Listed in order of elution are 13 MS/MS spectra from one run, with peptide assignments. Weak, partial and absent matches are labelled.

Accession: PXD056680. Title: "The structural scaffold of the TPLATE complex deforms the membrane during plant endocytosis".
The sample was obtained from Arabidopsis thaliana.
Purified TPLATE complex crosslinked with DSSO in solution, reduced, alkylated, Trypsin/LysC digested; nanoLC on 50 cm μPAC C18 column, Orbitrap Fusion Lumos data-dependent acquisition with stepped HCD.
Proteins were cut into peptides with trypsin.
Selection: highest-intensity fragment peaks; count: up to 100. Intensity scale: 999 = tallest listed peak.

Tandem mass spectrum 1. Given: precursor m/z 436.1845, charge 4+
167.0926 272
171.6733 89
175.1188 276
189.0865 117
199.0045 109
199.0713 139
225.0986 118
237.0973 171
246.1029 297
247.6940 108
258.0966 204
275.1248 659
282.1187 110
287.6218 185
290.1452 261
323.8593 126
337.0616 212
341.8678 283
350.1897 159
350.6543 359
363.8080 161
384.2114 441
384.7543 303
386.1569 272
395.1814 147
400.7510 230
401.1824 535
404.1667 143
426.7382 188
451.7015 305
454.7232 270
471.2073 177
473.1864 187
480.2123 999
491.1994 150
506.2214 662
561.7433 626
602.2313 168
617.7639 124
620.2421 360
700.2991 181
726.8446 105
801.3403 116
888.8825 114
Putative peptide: HHESEYGTTH[+57.0215]SEDR
Conf.: 0.75
Could also be: something else, 0.25
Explained peaks:
y1+ 175.1188
y2+ 290.1452
y4+ 506.2214
y5+ 700.2991
y5++ 350.6543
y6+ 801.3403
y6++ 401.1824
y7++ 451.7015
y8++ 480.2123
y9++ 561.7433
b2+ 275.1248
b3+ 404.1667
b4+ 491.1994
b4++ 246.1029
b5+ 620.2421
y8-H2O++ 471.2073
b3-H2O+ 386.1569
b4-H2O+ 473.1864
b4-H2O++ 237.0973
b5-H2O+ 602.2313
internal H[+57.0215]S 282.1187

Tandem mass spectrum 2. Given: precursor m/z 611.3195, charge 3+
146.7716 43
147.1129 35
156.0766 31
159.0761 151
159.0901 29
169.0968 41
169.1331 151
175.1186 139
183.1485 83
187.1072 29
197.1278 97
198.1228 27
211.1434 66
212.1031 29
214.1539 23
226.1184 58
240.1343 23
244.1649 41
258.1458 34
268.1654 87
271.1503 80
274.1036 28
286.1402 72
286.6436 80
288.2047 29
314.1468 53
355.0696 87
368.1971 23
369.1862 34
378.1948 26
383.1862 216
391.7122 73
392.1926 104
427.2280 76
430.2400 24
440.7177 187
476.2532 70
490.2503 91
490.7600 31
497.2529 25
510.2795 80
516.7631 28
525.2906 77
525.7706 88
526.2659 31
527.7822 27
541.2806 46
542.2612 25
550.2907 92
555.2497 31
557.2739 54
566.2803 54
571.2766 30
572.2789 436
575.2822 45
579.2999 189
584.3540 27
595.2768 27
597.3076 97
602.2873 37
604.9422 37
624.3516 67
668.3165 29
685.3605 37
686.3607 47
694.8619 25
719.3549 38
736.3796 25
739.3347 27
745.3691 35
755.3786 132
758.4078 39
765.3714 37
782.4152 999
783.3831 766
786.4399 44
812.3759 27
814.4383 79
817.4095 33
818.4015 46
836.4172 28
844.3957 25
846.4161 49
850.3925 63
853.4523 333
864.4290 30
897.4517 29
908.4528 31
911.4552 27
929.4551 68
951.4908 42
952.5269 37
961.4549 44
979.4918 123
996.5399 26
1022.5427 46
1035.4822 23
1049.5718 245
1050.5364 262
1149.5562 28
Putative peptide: NRPAASE[+57.0215]PVAPLPANDR
Conf.: 0.90
Share of listed intensity explained: 71%
Bond coverage: 10 of 16
Explained peaks:
y1+ 175.1186
y5+ 572.2789
y5++ 286.6436
y6+ 685.3605
y7+ 782.4152
y7++ 391.7122
y8+ 853.4523
y8++ 427.2280
y9+ 952.5269
y10+ 1049.5718
y10++ 525.2906
b2+ 271.1503
b5+ 510.2795
b6+ 597.3076
b7+ 783.3831
b7++ 392.1926
b8++ 440.7177
b9+ 979.4918
b9++ 490.2503
b10+ 1050.5364
b10++ 525.7706
y5-NH3+ 555.2497
y8-NH3+ 836.4172
b6-H2O+ 579.2999
b7-H2O+ 765.3714
b7-H2O++ 383.1862
b10-H2O++ 516.7631
a7+ 755.3786
a10+ 1022.5427
internal AS 159.0761
internal PA 169.0968
internal PV-CO 169.1331
internal PL-CO 183.1485
internal PV 197.1278
internal PL 211.1434
internal PAA 240.1343
internal PVA 268.1654
internal SE[+57.0215] 274.1036

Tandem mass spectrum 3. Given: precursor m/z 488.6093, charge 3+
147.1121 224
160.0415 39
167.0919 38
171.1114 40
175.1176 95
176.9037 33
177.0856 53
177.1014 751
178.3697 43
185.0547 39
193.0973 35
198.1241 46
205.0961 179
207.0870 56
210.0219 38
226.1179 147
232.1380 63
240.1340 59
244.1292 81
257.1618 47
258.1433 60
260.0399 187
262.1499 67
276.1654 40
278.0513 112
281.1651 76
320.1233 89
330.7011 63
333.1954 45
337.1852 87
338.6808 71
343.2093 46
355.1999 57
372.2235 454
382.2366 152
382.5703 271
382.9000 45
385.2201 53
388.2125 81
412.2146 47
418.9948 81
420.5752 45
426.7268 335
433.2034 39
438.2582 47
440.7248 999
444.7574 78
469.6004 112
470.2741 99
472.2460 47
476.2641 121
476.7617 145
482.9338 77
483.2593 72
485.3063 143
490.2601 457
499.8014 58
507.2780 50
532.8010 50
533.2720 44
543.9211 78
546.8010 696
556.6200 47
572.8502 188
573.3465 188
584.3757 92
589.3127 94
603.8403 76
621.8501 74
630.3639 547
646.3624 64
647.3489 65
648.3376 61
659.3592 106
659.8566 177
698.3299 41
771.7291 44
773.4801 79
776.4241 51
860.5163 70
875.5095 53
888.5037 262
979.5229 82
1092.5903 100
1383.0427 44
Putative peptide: GFDLRPH[+57.0215]VLPQK
Conf.: 0.75
Could also be: something else, 0.25
Explained peaks:
y1+ 147.1121
y3+ 372.2235
y4+ 485.3063
y5+ 584.3757
y7+ 875.5095
y7++ 438.2582
y9++ 572.8502
y9+++ 382.2366
y10++ 630.3639
y10+++ 420.5752
y11+++ 469.6004
b2+ 205.0961
b3+ 320.1233
b4+ 433.2034
b5+ 589.3127
b7++ 440.7248
b8++ 490.2601
b9+ 1092.5903
b9++ 546.8010
b11++ 659.3592
y2-H2O+ 257.1618
y2-NH3+ 258.1433
y3-NH3+ 355.1999
y10-NH3++ 621.8501
a2+ 177.1014
p-NH3+++ 482.9338
internal PQ-CO 198.1241
internal PQ 226.1179
internal DLR 385.2201
y9++ 13C 573.3465

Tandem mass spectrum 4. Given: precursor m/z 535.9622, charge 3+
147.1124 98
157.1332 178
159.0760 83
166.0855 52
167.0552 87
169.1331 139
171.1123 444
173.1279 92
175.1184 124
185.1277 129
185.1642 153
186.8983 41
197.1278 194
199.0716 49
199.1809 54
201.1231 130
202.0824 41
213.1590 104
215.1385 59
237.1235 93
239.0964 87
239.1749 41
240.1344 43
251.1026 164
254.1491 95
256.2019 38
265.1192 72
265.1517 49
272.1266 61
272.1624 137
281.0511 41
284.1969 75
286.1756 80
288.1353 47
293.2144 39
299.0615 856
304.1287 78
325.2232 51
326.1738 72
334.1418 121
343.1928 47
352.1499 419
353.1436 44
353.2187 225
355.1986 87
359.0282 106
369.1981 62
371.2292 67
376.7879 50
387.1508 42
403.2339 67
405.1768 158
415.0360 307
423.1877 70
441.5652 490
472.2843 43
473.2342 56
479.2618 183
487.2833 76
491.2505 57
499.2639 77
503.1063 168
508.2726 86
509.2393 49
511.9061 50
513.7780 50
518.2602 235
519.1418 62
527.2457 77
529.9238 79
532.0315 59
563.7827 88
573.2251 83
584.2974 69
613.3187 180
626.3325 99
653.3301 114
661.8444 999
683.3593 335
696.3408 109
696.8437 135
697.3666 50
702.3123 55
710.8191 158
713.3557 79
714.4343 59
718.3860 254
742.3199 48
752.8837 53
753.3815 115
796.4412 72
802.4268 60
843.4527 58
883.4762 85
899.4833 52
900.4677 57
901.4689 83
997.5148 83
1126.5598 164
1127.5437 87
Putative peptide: AVLPVENSLGGSIH[+57.0215]R
Conf.: 0.90
Share of listed intensity explained: 34%
Bond coverage: 11 of 14
Explained peaks:
y1+ 175.1184
y2+ 369.1981
y5+ 626.3325
y6+ 683.3593
y7+ 796.4412
y8+ 883.4762
y9+ 997.5148
y9++ 499.2639
y10+ 1126.5598
y10++ 563.7827
y11++ 613.3187
y12++ 661.8444
y12+++ 441.5652
y13++ 718.3860
y13+++ 479.2618
b2+ 171.1123
b3+ 284.1969
y12-NH3++ 653.3301
a3+ 256.2019
internal GGS 202.0824
internal PVE 326.1738
internal PVENS 527.2457

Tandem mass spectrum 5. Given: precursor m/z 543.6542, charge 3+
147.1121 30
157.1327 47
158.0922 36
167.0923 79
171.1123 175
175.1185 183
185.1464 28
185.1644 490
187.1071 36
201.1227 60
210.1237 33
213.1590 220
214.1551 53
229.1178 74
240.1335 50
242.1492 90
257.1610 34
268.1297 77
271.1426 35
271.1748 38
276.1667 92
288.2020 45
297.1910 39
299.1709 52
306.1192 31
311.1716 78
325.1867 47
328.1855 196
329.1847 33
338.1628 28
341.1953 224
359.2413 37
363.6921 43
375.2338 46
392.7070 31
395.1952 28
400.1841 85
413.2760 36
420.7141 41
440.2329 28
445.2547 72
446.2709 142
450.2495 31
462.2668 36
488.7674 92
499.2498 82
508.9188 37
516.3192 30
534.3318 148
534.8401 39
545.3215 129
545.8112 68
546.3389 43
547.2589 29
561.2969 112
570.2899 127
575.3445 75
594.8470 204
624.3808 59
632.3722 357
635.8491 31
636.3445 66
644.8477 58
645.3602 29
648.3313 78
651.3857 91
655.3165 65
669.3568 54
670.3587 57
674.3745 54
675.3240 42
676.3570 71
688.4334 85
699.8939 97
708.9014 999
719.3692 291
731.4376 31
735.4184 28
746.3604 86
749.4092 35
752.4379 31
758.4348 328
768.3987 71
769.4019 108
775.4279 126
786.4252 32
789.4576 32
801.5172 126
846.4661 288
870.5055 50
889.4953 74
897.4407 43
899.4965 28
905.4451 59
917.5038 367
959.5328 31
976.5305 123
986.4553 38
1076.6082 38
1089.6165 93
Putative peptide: IVDIVLSHQGIIH[+57.0215]K
Conf.: 0.85
Could also be: something else, 0.15
Share of listed intensity explained: 37%
Bond coverage: 11 of 13
Explained peaks:
y1+ 147.1121
y2+ 341.1953
y5+ 624.3808
y6+ 752.4379
y7+ 889.4953
y7++ 445.2547
y8+ 976.5305
y8++ 488.7674
y9+ 1089.6165
y10++ 594.8470
y11++ 651.3857
y12++ 708.9014
y13++ 758.4348
b2+ 213.1590
b3+ 328.1855
y6-NH3+ 735.4184
y12-H2O++ 699.8939
a2+ 185.1644
internal QGI 299.1709
internal IVLS 413.2760

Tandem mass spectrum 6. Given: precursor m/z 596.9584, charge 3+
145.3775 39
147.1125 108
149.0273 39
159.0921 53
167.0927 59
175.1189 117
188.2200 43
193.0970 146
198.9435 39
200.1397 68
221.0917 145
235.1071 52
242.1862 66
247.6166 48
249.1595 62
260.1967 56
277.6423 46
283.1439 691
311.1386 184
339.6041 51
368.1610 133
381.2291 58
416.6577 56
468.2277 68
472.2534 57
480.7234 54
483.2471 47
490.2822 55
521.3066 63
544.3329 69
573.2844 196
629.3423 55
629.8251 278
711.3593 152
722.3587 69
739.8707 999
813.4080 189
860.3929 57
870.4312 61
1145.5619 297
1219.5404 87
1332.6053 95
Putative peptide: YFGYISDDH[+57.0215]INFLK
Conf.: 0.65
Could also be: YFGYISDD[+57.0215]HINFLK, 0.10; something else, 0.25
Explained peaks for the first candidate:
y1+ 147.1125
y2+ 260.1967
y4+ 521.3066
y7++ 472.2534
y9+ 1145.5619
y9++ 573.2844
y10++ 629.8251
y11++ 711.3593
y12++ 739.8707
y13++ 813.4080
b2+ 311.1386
b3+ 368.1610
y2-H2O+ 242.1862
a2+ 283.1439
internal GY-CO 193.0970
internal GY 221.0917

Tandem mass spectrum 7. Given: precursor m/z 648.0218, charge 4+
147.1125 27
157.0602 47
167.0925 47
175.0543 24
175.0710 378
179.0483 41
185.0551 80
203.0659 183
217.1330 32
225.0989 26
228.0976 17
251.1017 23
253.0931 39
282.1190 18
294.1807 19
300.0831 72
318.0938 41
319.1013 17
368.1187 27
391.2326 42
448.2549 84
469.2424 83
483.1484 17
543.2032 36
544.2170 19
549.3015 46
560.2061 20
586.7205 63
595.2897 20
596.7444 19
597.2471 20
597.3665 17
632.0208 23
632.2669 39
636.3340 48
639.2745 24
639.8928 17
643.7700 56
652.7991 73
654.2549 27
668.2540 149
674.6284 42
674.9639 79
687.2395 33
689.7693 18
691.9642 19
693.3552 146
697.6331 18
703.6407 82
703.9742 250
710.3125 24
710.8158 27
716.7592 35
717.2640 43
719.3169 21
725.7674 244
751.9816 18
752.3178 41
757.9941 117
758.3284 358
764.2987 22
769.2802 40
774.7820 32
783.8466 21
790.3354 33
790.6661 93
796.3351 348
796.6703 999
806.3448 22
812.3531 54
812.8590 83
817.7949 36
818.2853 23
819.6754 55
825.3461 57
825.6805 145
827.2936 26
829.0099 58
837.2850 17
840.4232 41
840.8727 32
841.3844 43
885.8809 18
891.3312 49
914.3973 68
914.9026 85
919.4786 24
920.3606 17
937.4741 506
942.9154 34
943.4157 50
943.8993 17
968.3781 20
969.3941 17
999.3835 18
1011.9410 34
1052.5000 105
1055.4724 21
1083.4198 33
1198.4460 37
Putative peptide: DSDYSH[+57.0215]GFGFDDHDPFGSTGPFK
Conf.: 0.60
Could also be: something else, 0.40
Explained peaks:
y1+ 147.1125
y2+ 294.1807
y3+ 391.2326
y4+ 448.2549
y5+ 549.3015
y6+ 636.3340
y7+ 693.3552
y8+ 840.4232
y9+ 937.4741
y9++ 469.2424
y10+ 1052.5000
y11++ 595.2897
y12++ 652.7991
y13++ 710.3125
y14++ 783.8466
y15++ 812.3531
y16++ 885.8809
y17++ 914.3973
y18+++ 674.6284
y19+++ 703.6407
y20+++ 757.9941
y21+++ 796.3351
y22+++ 825.3461
b2+ 203.0659
b3+ 318.0938
b13++ 769.2802
b2-H2O+ 185.0551
b3-H2O+ 300.0831
b14-H2O++ 817.7949
a2+ 175.0710
internal DH-CO 225.0989
internal YS 251.1017
internal DH 253.0931
internal SH[+57.0215] 282.1190
internal DDH 368.1187
internal DDHD 483.1484
internal DYSH[+57.0215] 560.2061
y18+++ 13C 674.9639
y13++ 13C 710.8158
y15++ 13C 812.8590
y22+++ 13C 825.6805
y17++ 13C 914.9026

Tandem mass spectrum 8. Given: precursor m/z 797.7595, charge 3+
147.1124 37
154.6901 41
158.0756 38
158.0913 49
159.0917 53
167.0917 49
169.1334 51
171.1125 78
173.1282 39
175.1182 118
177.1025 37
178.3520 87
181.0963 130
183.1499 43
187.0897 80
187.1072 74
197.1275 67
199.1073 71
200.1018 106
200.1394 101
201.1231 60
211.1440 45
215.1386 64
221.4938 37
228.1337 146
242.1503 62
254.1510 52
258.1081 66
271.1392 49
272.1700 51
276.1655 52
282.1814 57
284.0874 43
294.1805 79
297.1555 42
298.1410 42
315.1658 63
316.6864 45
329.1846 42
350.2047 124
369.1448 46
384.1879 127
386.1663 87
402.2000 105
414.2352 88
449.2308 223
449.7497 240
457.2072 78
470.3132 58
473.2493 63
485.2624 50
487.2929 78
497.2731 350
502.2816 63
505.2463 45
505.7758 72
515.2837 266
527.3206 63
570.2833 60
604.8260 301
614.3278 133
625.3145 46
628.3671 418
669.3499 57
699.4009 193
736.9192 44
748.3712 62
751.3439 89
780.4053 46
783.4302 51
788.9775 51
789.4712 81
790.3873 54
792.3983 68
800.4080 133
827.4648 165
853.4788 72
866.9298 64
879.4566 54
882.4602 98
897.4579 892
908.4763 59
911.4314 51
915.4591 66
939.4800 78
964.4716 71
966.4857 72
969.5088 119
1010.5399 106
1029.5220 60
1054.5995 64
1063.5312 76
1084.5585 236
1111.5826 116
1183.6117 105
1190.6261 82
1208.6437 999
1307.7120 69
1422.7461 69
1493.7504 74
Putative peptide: [+57.0215]-IGSSLIAQAADVPTLPWSGSHVK
Conf.: 0.90
Share of listed intensity explained: 65%
Bond coverage: 18 of 22
Explained peaks:
y1+ 147.1124
y6+ 614.3278
y7+ 800.4080
y8+ 897.4579
y8++ 449.2308
y9+ 1010.5399
y9++ 505.7758
y10+ 1111.5826
y11+ 1208.6437
y11++ 604.8260
y12+ 1307.7120
y13+ 1422.7461
y14+ 1493.7504
y17++ 882.4602
b1+ 171.1125
b2+ 228.1337
b3+ 315.1658
b4+ 402.2000
b5+ 515.2837
b6+ 628.3671
b7+ 699.4009
b8+ 827.4648
b11+ 1084.5585
b12+ 1183.6117
y8-H2O+ 879.4566
y11-H2O+ 1190.6261
b3-H2O+ 297.1555
b4-H2O+ 384.1879
b5-H2O+ 497.2731
a2+ 200.1394
internal VP-CO 169.1334
internal SL-CO 173.1282
internal PT-H2O 181.0963
internal LP-CO 183.1499
internal VP 197.1275
internal PT 199.1073
internal AQ 200.1018
internal SL 201.1231
internal LP 211.1440
internal TL 215.1386
internal AAD 258.1081
internal AQA 271.1392
internal QAAD 386.1663
immonium W 159.0917

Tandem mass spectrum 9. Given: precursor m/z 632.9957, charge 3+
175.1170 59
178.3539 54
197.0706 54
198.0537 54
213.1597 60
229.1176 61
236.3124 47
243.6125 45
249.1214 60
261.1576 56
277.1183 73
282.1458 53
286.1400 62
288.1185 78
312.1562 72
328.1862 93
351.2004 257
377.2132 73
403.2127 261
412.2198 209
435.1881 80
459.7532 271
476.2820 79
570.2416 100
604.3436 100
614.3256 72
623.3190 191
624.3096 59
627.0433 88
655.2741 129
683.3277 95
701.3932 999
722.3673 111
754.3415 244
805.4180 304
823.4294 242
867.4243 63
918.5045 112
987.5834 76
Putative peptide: [+57.0215]-TEFYGVLDTLPQVTTR
Conf.: 0.65
Could also be: TE[+57.0215]FYGVLDTLPQVTTR, 0.10; something else, 0.25
Explained peaks for the first candidate:
y1+ 175.1170
y3+ 377.2132
y4+ 476.2820
y5+ 604.3436
y6+ 701.3932
y6++ 351.2004
b2+ 288.1185
b3+ 435.1881
b5+ 655.2741
b6+ 754.3415
b7+ 867.4243
internal VL 213.1597
internal LD 229.1176
internal EF-CO 249.1214
internal EF 277.1183
internal VLD 328.1862

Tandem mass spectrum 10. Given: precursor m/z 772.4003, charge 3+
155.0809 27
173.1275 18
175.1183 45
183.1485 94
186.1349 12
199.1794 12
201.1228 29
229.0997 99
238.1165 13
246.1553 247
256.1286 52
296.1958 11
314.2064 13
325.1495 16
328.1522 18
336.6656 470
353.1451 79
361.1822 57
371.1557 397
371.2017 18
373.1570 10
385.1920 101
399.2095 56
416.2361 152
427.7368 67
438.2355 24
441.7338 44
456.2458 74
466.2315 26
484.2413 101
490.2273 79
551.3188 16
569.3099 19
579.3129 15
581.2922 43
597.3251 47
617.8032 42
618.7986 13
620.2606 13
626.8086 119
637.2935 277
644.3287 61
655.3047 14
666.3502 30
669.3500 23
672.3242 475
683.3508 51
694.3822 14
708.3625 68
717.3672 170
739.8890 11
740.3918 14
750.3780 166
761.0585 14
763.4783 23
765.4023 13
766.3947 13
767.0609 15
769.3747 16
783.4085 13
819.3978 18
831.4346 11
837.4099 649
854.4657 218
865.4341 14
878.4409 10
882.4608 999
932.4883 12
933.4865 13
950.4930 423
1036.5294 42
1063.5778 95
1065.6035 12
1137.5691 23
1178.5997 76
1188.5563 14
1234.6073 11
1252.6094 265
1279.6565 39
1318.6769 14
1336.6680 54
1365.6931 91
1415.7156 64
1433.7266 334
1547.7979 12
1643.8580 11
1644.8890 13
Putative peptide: ISKSEESAFSVSLLEIYAEGR
Conf.: 0.90
Share of listed intensity explained: 27%
Bond coverage: 7 of 20
Explained peaks:
y1+ 175.1183
y3+ 361.1822
y6+ 708.3625
y7+ 837.4099
y8+ 950.4930
y9+ 1063.5778
b2+ 201.1228
b12+ 1252.6094
b12++ 626.8086
b13+ 1365.6931
b13++ 683.3508
b14++ 739.8890
y7-H2O+ 819.3978
y8-H2O+ 932.4883
b12-H2O+ 1234.6073
b12-H2O++ 617.8032
b17-H2O++ 933.4865
a2+ 173.1275
p-H2O+++ 766.3947
internal SLL-H2O 296.1958
internal SLL 314.2064
b14++ 13C 740.3918

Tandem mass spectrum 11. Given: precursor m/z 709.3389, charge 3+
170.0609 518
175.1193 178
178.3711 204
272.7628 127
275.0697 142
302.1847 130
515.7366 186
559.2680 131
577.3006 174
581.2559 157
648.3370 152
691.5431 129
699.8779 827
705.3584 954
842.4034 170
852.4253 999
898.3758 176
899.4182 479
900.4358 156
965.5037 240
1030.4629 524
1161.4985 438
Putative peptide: TWH[+57.0215]GGFVGMMIFGASEVSR
Conf.: 0.50
Could also be: [+57.0215]-TWHGGFVGMMIFGASEVSR, 0.15; something else, 0.35
Explained peaks for the first candidate:
y1+ 175.1193
y5+ 577.3006
y6+ 648.3370
y7+ 705.3584
y8+ 852.4253
y9+ 965.5037
b7+ 842.4034
b8+ 899.4182
b9+ 1030.4629
b9++ 515.7366
b10+ 1161.4985
b10++ 581.2559

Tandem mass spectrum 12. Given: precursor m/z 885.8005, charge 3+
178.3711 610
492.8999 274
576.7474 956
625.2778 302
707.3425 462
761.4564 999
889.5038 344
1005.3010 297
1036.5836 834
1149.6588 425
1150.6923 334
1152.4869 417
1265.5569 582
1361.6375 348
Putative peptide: NVGH[+57.0215]EISENDLLQLFQPFGVITK
Conf.: 0.25
Could also be: NVGHE[+57.0215]ISENDLLQLFQPFGVITK, 0.05; something else, 0.70
Explained peaks for the first candidate:
y7+ 761.4564
y8+ 889.5038
y9+ 1036.5836
y10+ 1149.6588
b6+ 707.3425
b10+ 1152.4869
b10++ 576.7474
b11+ 1265.5569
b12-NH3+ 1361.6375

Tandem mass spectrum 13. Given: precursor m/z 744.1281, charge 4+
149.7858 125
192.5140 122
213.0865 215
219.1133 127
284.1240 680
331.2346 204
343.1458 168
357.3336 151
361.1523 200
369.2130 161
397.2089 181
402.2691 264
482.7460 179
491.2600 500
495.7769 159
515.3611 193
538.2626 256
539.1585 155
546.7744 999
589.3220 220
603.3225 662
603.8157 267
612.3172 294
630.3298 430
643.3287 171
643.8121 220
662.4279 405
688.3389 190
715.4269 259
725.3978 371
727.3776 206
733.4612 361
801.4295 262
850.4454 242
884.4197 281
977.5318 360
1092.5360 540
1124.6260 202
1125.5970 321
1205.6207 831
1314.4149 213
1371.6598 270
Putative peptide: TGLAHLEQNQLPDALSC[+57.0215]FDEAFLALAK isolated at M+1
Conf.: 0.90
Share of listed intensity explained: 64%
Bond coverage: 11 of 26
Explained peaks:
y3+ 331.2346
y4+ 402.2691
y5+ 515.3611
y6+ 662.4279
y7+ 733.4612
y9+ 977.5318
y12+ 1371.6598
y16++ 884.4197
b8+ 850.4454
b9++ 482.7460
b10+ 1092.5360
b10++ 546.7744
b11+ 1205.6207
b11++ 603.3225
b15++ 801.4295
b10-NH3++ 538.2626
b12-NH3++ 643.3287
internal PD 213.0865
internal AF 219.1133
internal PDA 284.1240
internal LSC[+57.0215]-H2O 343.1458
internal LSC[+57.0215] 361.1523
internal LPDA 397.2089